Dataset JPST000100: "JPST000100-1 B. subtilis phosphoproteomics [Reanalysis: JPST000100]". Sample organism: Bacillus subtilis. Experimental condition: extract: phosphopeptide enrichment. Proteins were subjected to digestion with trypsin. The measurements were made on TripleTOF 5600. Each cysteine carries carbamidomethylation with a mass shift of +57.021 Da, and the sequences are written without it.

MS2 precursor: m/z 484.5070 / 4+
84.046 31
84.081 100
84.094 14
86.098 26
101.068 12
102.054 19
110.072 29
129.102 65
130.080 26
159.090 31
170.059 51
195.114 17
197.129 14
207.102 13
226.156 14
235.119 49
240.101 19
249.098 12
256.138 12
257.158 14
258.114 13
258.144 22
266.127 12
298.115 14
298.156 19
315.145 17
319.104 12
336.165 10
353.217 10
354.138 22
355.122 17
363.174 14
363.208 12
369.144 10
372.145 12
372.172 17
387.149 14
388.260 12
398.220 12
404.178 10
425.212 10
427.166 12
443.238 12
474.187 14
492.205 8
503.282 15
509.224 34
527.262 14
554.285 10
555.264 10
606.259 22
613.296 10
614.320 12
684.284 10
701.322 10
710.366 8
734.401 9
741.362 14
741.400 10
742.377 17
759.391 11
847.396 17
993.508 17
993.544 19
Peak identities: 503.282 is y4; 759.391 is y6 +QQ; 993.508 is y8 +PH; 443.238 is b3 +KWQ; 701.322 is b5 +EE; 554.285 is b13+++; 129.102 is y1-H2O; 257.158 is y2-H2O; 258.144 is y2-NH3; 742.377 is y6-NH3; 298.156 is b2-NH3; 363.174 is int(PHQ); 372.172 is int(EEI); 387.149 is int(QEE); 606.259 is int(PHQQD); 84.081 is K-NH3 immonium; 86.098 is L/I immonium; 102.054 is E immonium; 110.072 is H immonium; 159.090 is W immonium
Ranking:
1) KWQEEIKPHQQDLQK (very high)
Chemical formula: C86H135N25O26; Mass error: -1.1 ppm; Explained intensity: 41%; Cleavages seen: 6 of 14; Source protein: Uncharacterized membrane protein YhaH (yhaH, O07516); Protein positions: 86-100; Residues whose order the peaks leave open: K1-Q3, I6-K7, P8-H9, D12-L13, Q14-K15